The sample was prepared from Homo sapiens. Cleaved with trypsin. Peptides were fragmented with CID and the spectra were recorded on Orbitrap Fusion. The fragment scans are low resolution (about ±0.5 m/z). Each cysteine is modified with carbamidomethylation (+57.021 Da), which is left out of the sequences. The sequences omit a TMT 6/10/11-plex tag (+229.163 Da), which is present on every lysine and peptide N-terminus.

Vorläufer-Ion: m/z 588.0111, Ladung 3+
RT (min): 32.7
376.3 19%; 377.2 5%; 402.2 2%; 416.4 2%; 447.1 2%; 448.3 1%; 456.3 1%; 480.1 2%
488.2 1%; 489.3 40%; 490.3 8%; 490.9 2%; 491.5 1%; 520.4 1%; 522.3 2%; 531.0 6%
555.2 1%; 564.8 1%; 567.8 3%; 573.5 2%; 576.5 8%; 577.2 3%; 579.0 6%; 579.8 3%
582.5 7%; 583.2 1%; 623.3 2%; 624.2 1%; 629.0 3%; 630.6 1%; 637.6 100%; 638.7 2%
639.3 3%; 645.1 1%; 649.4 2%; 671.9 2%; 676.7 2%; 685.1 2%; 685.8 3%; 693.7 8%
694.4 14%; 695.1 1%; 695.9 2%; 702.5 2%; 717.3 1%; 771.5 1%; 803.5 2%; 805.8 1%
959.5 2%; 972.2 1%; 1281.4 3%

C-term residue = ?
That is lysine (K).

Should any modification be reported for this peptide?
No modifications to list.

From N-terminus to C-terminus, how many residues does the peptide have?
The peptide has 11 residues.

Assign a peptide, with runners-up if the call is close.
- ILEMDQTNVIK: 0.99

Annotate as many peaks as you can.
376.3 -> y1 | 377.2 -> y1 M+1 | 489.3 -> y2 | 490.3 -> y2 M+1 | 531.0 -> b7++ | 579.0 -> b8-H2O++ | 637.6 -> b9++ | 693.7 -> b10++